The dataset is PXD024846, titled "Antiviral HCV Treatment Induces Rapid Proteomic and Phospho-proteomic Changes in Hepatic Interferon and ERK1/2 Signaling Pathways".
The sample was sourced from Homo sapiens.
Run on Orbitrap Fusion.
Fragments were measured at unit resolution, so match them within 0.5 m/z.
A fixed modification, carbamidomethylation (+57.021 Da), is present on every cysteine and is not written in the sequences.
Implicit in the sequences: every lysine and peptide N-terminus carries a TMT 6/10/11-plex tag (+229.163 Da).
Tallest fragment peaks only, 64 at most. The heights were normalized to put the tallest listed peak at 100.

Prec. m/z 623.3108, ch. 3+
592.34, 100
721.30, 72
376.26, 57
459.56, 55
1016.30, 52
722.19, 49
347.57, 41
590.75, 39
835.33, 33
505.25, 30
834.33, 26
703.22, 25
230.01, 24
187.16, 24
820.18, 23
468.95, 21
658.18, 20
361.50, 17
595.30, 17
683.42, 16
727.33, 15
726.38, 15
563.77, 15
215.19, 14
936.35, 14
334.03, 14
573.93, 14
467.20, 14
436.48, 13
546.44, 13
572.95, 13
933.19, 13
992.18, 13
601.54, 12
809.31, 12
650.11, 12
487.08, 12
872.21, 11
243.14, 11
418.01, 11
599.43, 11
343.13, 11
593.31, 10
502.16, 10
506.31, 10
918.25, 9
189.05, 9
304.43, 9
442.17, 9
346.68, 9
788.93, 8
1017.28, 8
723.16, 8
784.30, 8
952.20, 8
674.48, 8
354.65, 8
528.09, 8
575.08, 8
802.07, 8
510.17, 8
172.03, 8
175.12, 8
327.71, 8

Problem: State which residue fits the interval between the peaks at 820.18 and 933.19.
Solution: Here the gap is 113.01, a match for leucine or isoleucine (L/I) with its residue mass of 113.08.

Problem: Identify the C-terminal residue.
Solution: Lysine, written K.

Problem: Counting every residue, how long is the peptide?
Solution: The peptide has 11 residues.

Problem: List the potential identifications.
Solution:
1. M(ox)ES(ph)FLTLESEK (confidence 99%)

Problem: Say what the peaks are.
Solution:
376.26: y_1
418.01: y_5++ or b_5-H3PO4++
467.20: b_5++
505.25: y_2
590.75: parent-H3PO4+++
592.34: y_3
593.31: y_3 13C
703.22: y_4-H2O
721.30: y_4
802.07: b_4-H2O
820.18: b_4
834.33: y_5
835.33: b_5-H3PO4
933.19: b_5
936.35: b_6-H3PO4

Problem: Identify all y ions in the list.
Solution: y1, y2, y3, y4 and y5.

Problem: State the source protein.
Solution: Transforming acidic coiled-coil-containing protein 2 (TACC2, O95359), residues 710 to 720.

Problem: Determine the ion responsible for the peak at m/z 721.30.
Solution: That peak, m/z 721.30, is y_4: the last 4 residues (ESEK), charge 1+.